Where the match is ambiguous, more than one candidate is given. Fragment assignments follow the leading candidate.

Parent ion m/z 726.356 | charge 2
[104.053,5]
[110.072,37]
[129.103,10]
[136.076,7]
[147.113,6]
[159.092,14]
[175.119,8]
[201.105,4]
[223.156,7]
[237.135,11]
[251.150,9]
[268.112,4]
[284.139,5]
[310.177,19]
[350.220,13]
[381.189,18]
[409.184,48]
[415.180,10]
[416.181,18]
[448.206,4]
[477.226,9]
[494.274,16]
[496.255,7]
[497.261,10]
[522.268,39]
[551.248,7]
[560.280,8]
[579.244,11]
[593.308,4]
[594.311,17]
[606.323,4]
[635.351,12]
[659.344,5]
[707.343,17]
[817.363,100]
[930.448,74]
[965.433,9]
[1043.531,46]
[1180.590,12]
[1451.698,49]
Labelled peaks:
175.119 y1 +R
477.226 y4 +MGN
817.363 y7 +PNE
930.448 y8 +I
1043.531 y9 +I
1180.590 y10 +H
409.184 b4
522.268 b5 +I
635.351 b6 +I
381.189 a4
494.274 a5
223.156 int(HI-CO)
237.135 int(VH)
251.150 int(HI)
350.220 int(VHI)
104.053 imm M
110.072 imm H
Rank 1: GDVHIIPNEMGNR, 0.99
Modified residues: none; Elemental formula: C60H98N20O20S; Monoisotopic mass: 1450.6987 Da; Intensity explained: 65%; Taxon: Trypanosoma brucei; Order taken from the database: G1-V3, P7-E9, M10-N12

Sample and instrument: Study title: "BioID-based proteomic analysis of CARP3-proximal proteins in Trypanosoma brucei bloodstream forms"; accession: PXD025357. Taxon: Trypanosoma brucei. Conditions of this sample: material: cells; time: bloodstream form. Digestion: trypsin. Spectra were acquired on Q Exactive. Processing: isotope clusters collapsed and converted to charge 1; other peaks left as measured.